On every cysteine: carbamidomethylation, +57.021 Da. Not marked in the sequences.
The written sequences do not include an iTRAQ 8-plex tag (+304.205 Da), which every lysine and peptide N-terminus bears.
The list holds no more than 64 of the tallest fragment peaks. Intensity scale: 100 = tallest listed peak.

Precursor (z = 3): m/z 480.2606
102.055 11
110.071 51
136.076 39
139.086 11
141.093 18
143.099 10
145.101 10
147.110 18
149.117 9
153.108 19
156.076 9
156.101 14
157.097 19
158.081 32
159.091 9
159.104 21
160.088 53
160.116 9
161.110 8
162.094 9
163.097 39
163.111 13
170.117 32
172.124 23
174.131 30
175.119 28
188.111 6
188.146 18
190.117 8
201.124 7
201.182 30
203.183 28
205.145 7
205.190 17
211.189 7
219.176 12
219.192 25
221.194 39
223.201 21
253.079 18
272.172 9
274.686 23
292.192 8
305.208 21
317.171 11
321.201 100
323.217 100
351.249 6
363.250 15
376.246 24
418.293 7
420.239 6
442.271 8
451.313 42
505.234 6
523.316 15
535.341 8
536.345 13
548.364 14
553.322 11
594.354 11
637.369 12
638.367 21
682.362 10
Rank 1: AFAYELQHR (probable, 90%)
Mods: only the fixed ones
Molecular formula: C59[13C]7H99N18[15N]O17
Mass error: -5.0 ppm
Backbone bonds with an ion: 6 of 8
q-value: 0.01
Precursor neutral mass: 1437.760 Da
Residues the ladder does not order: L6-H8
Ions assigned: immonium E (102.055), immonium H (110.071), immonium Y (136.076), y1 (175.119), b1 (376.246), b2 (523.316), y4 (553.322), b3 (594.354), y5 (682.362)

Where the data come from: Source organism: Penaeus vannamei. Hepatopancreas protein extraction, iTRAQ labelling of pooled subgroups (3 per group), LC-MS/MS on a Q Exactive HF. Experimental condition: material: hepatopancreas; treatment: white spot syndrome virus infection; time: 12 h post infection. The proteins had been digested by trypsin. Tandem mass spectra were obtained on Q Exactive HF.